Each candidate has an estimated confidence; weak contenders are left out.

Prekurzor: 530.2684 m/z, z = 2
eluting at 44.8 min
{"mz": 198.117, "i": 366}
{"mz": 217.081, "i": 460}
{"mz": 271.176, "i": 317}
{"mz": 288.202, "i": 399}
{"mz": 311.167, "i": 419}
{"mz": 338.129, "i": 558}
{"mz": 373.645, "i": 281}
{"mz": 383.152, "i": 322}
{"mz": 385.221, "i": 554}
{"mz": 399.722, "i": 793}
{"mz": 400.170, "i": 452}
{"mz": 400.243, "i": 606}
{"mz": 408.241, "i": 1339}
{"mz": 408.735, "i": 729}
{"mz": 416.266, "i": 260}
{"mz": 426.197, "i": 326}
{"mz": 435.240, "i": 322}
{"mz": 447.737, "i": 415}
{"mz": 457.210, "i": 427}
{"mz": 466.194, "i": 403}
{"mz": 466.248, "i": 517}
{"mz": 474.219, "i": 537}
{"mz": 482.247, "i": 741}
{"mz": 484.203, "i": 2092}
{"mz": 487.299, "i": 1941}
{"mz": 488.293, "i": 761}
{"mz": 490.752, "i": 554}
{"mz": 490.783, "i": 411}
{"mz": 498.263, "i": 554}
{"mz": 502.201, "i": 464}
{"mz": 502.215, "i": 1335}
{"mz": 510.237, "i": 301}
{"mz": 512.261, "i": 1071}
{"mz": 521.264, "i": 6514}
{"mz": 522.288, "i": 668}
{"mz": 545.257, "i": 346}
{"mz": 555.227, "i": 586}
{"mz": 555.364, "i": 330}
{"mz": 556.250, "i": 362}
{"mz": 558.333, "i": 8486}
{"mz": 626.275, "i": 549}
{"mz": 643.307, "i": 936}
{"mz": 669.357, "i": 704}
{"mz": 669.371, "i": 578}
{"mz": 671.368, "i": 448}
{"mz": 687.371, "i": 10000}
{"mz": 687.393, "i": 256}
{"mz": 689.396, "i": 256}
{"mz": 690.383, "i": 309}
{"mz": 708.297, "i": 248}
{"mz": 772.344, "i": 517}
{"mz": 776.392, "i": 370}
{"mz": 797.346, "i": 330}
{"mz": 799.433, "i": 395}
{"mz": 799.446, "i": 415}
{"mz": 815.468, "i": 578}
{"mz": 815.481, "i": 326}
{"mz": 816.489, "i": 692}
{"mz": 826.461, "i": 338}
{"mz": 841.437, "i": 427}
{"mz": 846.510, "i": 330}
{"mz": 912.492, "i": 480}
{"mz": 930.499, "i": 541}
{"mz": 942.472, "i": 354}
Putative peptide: EDKEAAQLR
How sure: near certain
PTMs: none
Chemical formula: C43H74N14O17
Matched intensity: 64%
Protein: Elongation factor 1-delta (EEF1D, P29692)
Protein positions: 167-175
Organism: Homo sapiens
Stretches of unproven order: L8-R9
Labelled peaks:
288.20,y2
416.27,y3
487.30,y4
558.33,y5
687.37,y6
815.47,y7
408.24,y7++
930.50,y8
502.22,b4
772.34,b7
271.18,y2-NH3
669.37,y6-H2O
399.72,y7-NH3++
912.49,y8-H2O
484.20,b4-H2O
626.28,b6-H2O
217.08,a2
474.22,a4
521.26,p-H2O++

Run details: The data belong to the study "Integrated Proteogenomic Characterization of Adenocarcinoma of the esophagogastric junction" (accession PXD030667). The sample was prepared from Homo sapiens. The peptides result from digestion with trypsin. Acquisition was done on autoflex.